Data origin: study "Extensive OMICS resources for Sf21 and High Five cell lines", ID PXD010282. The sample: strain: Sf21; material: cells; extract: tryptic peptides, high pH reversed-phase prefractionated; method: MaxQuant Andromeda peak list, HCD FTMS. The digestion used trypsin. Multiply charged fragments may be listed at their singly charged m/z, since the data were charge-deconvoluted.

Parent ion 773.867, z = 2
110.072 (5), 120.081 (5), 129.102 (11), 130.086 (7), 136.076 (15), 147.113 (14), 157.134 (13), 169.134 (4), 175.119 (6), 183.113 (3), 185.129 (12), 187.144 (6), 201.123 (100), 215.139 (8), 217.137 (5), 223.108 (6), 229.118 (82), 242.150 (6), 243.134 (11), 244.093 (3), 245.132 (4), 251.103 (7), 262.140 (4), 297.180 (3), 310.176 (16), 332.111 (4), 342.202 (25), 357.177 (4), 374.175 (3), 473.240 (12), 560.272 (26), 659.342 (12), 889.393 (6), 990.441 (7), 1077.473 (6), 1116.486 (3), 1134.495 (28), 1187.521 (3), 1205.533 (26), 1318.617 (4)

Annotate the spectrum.
- y1, 147.113
- y2, 310.176
- y3, 473.240
- y4, 560.272
- y5, 659.342
- y7, 889.393
- y8, 990.441
- y9, 1077.473
- y10, 1134.495
- y11, 1205.533
- y12, 1318.617
- b2, 229.118
- b3, 342.202
- y1-H2O, 129.102
- y1-NH3, 130.086
- y10-H2O, 1116.486
- y11-H2O, 1187.521
- a2, 201.123
- internal IA-CO, 157.134
- internal IA, 185.129
- internal SY-CO, 223.108
- internal IAG, 242.150
- internal SY, 251.103
- internal TDD, 332.111
- immonium Y, 136.076

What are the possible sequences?
DIIAGSTDDVSYYK
How sure: near certain, 99%
Lower-ranked matches: none

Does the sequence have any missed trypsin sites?
No missed cleavages.

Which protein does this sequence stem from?
Uncharacterized protein LOC118281779 isoform X1 (LOC118281779, A0A9R0E878, Spodoptera frugiperda), residues 565 to 578 (other genes whose proteins hold it: 1).